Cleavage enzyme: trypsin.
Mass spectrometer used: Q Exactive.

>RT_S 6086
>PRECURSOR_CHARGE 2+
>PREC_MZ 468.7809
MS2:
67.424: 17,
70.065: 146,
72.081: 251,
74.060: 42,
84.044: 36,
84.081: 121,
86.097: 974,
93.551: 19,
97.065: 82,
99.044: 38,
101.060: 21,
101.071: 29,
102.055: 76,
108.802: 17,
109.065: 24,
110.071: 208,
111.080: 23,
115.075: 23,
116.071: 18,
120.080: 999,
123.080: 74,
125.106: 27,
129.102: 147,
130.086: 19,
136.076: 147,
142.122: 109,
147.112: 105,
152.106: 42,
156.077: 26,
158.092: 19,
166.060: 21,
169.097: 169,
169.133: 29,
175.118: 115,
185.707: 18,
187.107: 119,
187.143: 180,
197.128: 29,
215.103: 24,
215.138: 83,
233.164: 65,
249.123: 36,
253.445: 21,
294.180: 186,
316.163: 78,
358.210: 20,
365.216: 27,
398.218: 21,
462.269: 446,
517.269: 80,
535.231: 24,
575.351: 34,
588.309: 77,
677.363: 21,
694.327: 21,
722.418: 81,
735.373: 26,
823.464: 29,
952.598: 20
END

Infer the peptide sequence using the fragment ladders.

A neutral mass of 935.547 Da follows from the precursor at m/z 468.7809 with charge 2+.

Reading the y ions from the C-terminus, with water plus a proton (19.018) as the start:
y1 147.112: +128.094 = K
y2 294.180: +147.068 = F
y3 365.216: +71.036 = A
y4 462.269: +97.053 = P
y5 575.351: +113.082 = L/I
y6 722.418: +147.067 = F
y7 823.464: +101.046 = T
From the final y ion to the whole peptide (MH+): 113.09 = L/I

The matched sequence, LTFLPAFK, has a theoretical mass of 935.548 Da. Note that the steps do not separate L from I.

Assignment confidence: 0.99
Matched peaks:
immonium P 70.065
immonium T 74.060
immonium K-NH3 84.081
immonium L/I 86.097
immonium F 120.080
y1-H2O 129.102
y1-NH3 130.086
y1 147.112
int(PA) 169.097
a2 187.143
b2-H2O 197.128
b2 215.138
int(TF) 249.123
y2 294.180
int(PAF) 316.163
int(FLP) 358.210
y3 365.216
y4 462.269
y5 575.351
y6 722.418
y7 823.464